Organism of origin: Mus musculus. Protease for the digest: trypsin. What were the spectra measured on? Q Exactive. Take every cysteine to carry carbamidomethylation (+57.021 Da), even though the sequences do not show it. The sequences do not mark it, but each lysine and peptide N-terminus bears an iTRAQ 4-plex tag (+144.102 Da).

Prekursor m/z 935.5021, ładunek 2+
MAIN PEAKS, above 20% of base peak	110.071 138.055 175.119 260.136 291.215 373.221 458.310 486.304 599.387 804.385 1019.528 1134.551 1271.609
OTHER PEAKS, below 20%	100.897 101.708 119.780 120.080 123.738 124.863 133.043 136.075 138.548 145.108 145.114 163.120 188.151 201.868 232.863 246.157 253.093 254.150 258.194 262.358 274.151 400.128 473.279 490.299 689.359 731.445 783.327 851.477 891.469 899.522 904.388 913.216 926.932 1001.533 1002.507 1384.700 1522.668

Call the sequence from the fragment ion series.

Converting the precursor at m/z 935.5021 (2+) to neutral mass gives 1868.990 Da.

y series (read from the C-terminus; start 19.018, water plus a proton):
y1 175.119: +156.101 = R
y(n) 490.299: +315.180 = a gap, not read here
y(n) 731.445: +241.146 = possibly L/I + Q
y(n) 891.469: +160.024 = C(+57.02)
y(n) 1019.528: +128.059 = Q
y(n) 1134.551: +115.023 = D
y(n) 1271.609: +137.058 = H
y(n) 1384.700: +113.091 = L/I
The last y ion falls 485.30 short of MH+, which corresponds to a gap, not read here

We read the b series from the N-terminus, starting from a proton (1.007):
b1 260.136: +259.129 = D with the terminal +144.10
b2 373.221: +113.085 = L/I
b3 486.304: +113.083 = L/I
b4 599.387: +113.083 = L/I
b6 851.477: +252.090 = possibly D + H

That gives DLLLHDQC(241.146 Da)(315.180 Da)R; these steps do not settle the rest. Mass does not tell L from I, so L stands for either.

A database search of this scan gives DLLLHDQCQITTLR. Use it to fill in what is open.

241.146: QI, 241.143 by calculation
315.180: TTL, 315.179 by calculation
Its calculated mass is 1868.990 Da, and the precursor gives 1868.990.

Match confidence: 99%
Labelled peaks:
| m/z | ion |
|---|---|
| 110.07 | H immonium |
| 133.04 | C(cam) immonium |
| 145.11 | whole tag |
| 175.12 | y1 |
| 253.09 | internal HD |
| 260.14 | b1 |
| 373.22 | b2 |
| 458.31 | a3 |
| 486.30 | b3 |
| 490.30 | y4 |
| 599.39 | b4 |
| 731.45 | y6 |
| 851.48 | b6 |
| 891.47 | y7 |
| 1001.53 | y8-H2O |
| 1002.51 | y8-NH3 |
| 1019.53 | y8 |
| 1134.55 | y9 |
| 1271.61 | y10 |
| 1384.70 | y11 |